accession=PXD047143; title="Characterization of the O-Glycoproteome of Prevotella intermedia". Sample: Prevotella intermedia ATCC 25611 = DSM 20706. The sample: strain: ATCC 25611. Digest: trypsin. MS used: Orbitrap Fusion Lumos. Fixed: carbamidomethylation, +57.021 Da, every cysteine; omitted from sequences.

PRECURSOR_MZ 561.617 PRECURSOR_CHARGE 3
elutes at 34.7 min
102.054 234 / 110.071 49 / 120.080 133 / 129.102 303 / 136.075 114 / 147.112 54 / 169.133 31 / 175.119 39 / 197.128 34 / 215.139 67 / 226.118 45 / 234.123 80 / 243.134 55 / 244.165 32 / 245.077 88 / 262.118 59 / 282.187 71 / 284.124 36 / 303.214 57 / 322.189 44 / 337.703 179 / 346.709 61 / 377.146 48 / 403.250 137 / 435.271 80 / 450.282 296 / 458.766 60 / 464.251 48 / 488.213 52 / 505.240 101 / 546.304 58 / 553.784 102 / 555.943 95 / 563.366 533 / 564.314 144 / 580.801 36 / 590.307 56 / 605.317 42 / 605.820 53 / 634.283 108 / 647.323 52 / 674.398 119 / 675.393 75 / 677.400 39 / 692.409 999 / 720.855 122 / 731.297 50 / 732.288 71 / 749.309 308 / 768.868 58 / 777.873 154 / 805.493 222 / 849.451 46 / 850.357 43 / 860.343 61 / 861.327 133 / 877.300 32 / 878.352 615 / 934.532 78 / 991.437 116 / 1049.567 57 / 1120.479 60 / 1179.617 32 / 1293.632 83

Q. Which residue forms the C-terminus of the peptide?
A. The residue is lysine (K).

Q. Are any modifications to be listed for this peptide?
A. No modifications to list.

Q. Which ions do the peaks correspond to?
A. 147.112 y1; 303.214 y2; 450.282 y3; 563.366 y4; 282.187 y4^2+; 692.409 y5; 346.709 y5^2+; 805.493 y6; 403.250 y6^2+; 934.532 y7; 1049.567 y8; 1293.632 y10; 647.323 y10^2+; 720.855 y11^2+; 777.873 y12^2+; 505.240 b4; 634.283 b5; 749.309 b6; 878.352 b7; 991.437 b8; 1120.479 b9; 768.868 b12^2+; 129.102 y1-H2O; 674.398 y5-H2O; 337.703 y5-H2O^2+; 458.766 y7-H2O^2+; 580.801 y9-H2O^2+; 226.118 b2-NH3; 488.213 b4-NH3; 731.297 b6-H2O; 732.288 b6-NH3; 860.343 b7-H2O; 861.327 b7-NH3; 850.357 a7; 555.943 precursor-NH3^3+; 215.139 int EI-CO; 234.123 int NF-CO; 243.134 int EI; 245.077 int DE; 262.118 int NF; 377.146 int NFD; 546.304 int ELFR; 102.054 E immonium; 120.080 F immonium

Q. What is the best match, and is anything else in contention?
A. KNFDEDEIELFRK
Assignment confidence: confident
Lower-ranked matches: -

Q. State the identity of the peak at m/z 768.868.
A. The ion at m/z 768.868 is b12^2+, corresponding to the first 12 residues (KNFDEDEIELFR), charge 2+.

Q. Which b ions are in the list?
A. b4, b5, b6, b7, b8, b9 and b12.

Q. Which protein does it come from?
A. TetR/AcrR family transcriptional regulator (CTM58_13420, A0A2M8TQ02), residues 119 to 131 (other genes whose proteins hold it: 7).